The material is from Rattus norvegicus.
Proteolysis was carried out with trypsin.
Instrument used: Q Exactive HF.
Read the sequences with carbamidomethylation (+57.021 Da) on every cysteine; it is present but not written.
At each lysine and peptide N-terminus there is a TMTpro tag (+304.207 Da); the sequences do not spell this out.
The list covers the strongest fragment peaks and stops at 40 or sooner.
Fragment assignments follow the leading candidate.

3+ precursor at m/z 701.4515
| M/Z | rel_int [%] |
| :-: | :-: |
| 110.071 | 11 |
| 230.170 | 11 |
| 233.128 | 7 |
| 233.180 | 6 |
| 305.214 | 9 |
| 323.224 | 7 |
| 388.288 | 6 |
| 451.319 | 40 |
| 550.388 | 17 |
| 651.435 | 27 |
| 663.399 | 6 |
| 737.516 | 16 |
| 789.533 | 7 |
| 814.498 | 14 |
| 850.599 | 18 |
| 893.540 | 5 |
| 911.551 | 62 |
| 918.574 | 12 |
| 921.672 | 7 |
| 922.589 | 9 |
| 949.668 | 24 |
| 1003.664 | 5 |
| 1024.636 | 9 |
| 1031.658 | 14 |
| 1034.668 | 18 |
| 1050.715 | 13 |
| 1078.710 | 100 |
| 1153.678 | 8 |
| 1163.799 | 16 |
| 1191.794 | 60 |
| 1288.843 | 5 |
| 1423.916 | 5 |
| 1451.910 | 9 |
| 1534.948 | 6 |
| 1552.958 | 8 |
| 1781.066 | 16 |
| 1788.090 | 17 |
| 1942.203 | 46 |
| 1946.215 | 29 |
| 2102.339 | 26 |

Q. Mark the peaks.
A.
- y1 +K, 451.32
- y2 +V, 550.39
- y3 +T, 651.44
- y4 +Y, 814.50
- y5 +P, 911.55
- y6 +L, 1024.64
- y7 +E, 1153.68
- b1 +K, 737.52
- b2 +L, 850.60
- b3 +V, 949.67
- b4 +E, 1078.71
- b5 +L, 1191.79
- b6 +P, 1288.84
- b7 +Y, 1451.91
- b8 +T, 1552.96
- y5-H2O, 893.54
- b8-H2O, 1534.95
- a3, 921.67
- a4, 1050.72
- a5, 1163.80
- a7, 1423.92
- parent, 2102.34
- cleaved tag, 305.21

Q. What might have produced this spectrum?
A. KLVELPYTVK, 99%

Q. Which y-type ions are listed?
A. y1, y2, y3, y4, y5, y6 and y7.

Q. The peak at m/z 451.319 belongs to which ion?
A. m/z 451.319, ion y1, the last residue (K), charge 1+.

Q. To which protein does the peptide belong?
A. tRNA N6-adenosine threonylcarbamoyltransferase (Osgep, Q9WVS2), residues 189 to 198.

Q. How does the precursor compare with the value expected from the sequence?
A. That is an error of -0.3 ppm, since the calculated m/z is 701.4517.